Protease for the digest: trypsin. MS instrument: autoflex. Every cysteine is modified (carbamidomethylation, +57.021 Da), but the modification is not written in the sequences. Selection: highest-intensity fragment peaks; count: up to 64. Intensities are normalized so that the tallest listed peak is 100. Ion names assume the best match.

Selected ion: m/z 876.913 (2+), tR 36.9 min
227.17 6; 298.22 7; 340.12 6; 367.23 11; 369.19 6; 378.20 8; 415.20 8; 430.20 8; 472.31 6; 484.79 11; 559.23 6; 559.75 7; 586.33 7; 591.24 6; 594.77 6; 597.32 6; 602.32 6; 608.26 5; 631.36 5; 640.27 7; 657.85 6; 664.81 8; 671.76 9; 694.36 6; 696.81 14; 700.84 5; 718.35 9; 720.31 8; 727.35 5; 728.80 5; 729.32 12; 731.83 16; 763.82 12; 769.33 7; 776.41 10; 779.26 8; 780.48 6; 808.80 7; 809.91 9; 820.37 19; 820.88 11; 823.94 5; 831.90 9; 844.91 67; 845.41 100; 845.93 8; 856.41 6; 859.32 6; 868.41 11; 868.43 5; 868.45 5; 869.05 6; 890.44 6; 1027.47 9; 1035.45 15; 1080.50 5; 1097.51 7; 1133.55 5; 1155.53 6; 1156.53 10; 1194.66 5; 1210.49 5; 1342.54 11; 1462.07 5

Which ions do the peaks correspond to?
| m/z | ion |
|---|---|
| 227.17 | b2 |
| 298.22 | b3 |
| 671.76 | y10^2+ |
| 718.35 | b6 |
| 727.35 | y5 |
| 763.82 | y12^2+ |
| 820.37 | y13^2+ |
| 844.91 | p-CH4SO^2+ |
| 845.41 | p-CH4SO^2+ 13C |
| 868.41 | p-NH3^2+ |
| 1035.45 | y8 |
| 1155.53 | b10 |
| 1342.54 | y10 |

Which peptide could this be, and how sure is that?
ILALCM[+15.9949]GNHELYM[+15.9949]R [near certain]

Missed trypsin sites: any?
Zero.

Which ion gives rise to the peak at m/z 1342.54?
That peak, m/z 1342.54, is y10: the last 10 residues (CMGNHELYMR), charge 1+.